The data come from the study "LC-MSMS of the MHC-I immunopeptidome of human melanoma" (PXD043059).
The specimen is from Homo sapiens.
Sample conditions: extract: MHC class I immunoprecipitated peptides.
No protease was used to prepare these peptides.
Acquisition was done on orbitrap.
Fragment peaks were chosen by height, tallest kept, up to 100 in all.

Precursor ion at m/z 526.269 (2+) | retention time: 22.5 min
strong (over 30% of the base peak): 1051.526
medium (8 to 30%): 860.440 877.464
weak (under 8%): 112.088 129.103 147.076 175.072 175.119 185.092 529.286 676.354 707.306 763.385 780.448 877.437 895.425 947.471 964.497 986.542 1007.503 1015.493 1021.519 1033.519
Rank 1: SSPSFTNRR
Confidence in the match: 90%
Close rivals: -
Cleavages seen: 3 of 8
Protein: Leucine zipper protein 1 (LUZP1, Q86V48)
Residues: 422-430
Observed mass: 1050.523 Da
Stretches of unproven order: P3-R8
Ions assigned: {"112.088": "immonium R-NH3", "147.076": "a2", "175.072": "b2", "175.119": "y1", "529.286": "y4-NH3", "676.354": "y5-NH3", "763.385": "y6-NH3", "860.440": "y7-NH3", "877.464": "y7", "947.471": "y8-NH3", "964.497": "y8", "1051.526": "prec"}